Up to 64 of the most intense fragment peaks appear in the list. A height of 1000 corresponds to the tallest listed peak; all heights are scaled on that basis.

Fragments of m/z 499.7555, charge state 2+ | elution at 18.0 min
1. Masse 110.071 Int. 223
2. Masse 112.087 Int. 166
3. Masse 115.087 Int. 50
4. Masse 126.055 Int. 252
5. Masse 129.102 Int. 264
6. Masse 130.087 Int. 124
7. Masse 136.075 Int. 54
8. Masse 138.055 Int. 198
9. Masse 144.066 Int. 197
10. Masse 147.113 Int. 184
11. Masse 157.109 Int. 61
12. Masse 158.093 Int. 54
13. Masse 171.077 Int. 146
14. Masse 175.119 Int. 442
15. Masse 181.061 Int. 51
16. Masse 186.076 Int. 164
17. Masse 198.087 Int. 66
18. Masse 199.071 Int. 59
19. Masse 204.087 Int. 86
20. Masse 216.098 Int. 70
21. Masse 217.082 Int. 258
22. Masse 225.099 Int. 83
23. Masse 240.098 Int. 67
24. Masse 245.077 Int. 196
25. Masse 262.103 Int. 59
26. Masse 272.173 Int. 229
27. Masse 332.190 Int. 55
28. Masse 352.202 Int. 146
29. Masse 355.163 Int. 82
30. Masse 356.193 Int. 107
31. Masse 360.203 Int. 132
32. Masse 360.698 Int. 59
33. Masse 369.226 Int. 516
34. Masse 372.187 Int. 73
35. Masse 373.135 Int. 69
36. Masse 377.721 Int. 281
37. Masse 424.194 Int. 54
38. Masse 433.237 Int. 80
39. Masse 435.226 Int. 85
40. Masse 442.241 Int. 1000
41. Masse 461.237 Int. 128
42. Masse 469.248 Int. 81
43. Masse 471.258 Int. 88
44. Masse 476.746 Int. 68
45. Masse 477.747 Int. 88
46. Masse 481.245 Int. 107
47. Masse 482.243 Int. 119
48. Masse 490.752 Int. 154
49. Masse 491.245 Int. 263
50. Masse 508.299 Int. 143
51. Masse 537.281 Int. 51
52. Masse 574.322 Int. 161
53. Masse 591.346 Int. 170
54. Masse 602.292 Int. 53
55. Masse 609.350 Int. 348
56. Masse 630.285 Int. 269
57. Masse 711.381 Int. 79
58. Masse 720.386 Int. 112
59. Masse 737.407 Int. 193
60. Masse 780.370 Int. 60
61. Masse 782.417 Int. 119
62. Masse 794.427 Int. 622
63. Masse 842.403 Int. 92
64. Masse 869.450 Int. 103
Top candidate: DEQTRPPR
Est. probability: 99%
Mods: none
Formula: C40H67N15O15
Calculated monoisotopic mass: 997.4941 Da
Mass error: +2.3 ppm
Intensity explained: 49%
Backbone bonds with an ion: 6 of 7
Source protein: Beta-ureidopropionase (100329149, D2Y5R5)
Organism: Bombyx mori
Observed mass: 997.496 Da
Stretches of unproven order: T4-R5
Matched peaks: 112.09 immonium R-NH3; 157.11 y1-H2O; 158.09 y1-NH3; 175.12 y1; 217.08 a2; 245.08 b2; 272.17 y2; 352.20 y3-NH3; 355.16 b6-H2O++; 369.23 y3; 373.14 b3; 377.72 y6++; 433.24 y7-H2O++; 442.24 y7++; 490.75 p-H2O++; 491.25 p-NH3++; 508.30 y4-NH3; 602.29 a5; 609.35 y5-NH3; 630.29 b5; 737.41 y6-NH3

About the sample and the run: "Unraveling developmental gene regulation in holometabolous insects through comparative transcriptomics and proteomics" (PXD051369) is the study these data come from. The biological material was derived from Bombyx mori. The peptides result from digestion with trypsin. Instrument: Orbitrap Exploris 480; fragmentation: HCD.